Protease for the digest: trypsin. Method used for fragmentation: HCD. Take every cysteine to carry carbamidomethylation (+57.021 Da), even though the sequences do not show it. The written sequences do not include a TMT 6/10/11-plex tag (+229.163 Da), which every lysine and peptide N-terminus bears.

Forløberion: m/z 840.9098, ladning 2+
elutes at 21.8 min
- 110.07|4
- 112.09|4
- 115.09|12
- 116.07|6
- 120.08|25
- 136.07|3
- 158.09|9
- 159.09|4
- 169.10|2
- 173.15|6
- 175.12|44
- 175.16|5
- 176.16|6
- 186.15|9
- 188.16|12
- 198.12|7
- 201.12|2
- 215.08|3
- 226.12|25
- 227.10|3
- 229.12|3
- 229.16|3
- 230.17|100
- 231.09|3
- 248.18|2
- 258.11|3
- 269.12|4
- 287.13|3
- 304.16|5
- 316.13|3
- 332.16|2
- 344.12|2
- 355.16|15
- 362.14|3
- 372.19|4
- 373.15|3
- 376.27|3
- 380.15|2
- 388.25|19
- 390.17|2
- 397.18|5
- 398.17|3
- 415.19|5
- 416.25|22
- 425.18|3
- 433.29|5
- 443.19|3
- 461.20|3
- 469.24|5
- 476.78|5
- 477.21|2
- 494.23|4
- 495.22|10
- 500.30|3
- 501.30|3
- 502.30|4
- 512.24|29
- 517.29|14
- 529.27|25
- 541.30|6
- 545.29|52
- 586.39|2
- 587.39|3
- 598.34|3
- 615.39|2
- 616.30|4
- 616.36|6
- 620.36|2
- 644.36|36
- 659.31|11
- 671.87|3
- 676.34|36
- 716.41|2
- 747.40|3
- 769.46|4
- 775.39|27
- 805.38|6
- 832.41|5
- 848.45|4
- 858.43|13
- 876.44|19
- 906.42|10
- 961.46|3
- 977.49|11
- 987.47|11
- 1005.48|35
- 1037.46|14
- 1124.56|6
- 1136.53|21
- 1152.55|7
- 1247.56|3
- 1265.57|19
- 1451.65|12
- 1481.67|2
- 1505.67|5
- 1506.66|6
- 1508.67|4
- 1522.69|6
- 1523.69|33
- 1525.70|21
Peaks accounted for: 175.12 is y1, 304.16 is y2, 529.27 is y4, 676.34 is y5, 805.38 is y6, 906.42 is y7, 1037.46 is y8, 1136.53 is y9, 1265.57 is y10, 416.25 is b1, 545.29 is b2, 644.36 is b3, 775.39 is b4, 876.44 is b5, 1005.48 is b6, 1152.55 is b7, 158.09 is y1-17, 287.13 is y2-17, 415.19 is y3-17, 512.24 is y4-17, 659.31 is y5-17, 1247.56 is y10-18, 858.43 is b5-18, 987.47 is b6-18, 388.25 is a1, 517.29 is a2, 616.36 is a3, 747.40 is a4, 848.45 is a5, 977.49 is a6, 1124.56 is a7, 198.12 is int(PQ-28), 201.12 is int(EV-28), 226.12 is int(PQ), 229.12 is int(EV), 231.09 is int(TE), 258.11 is int(QE), 332.16 is int(VMT), 344.12 is int(MTE-18), 355.16 is int(PQE), 362.14 is int(MTE), 461.20 is int(EVMT), 112.09 is R-17 immonium, 120.08 is F immonium, 159.09 is W immonium, 230.17 is whole tag
First choice: WEVMTEFPQER (confidence 99%)
Chemical formula: C73[13C]4H114N17[15N]O22S
Intensity explained: 72%
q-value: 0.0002
Measured neutral mass: 1679.805 Da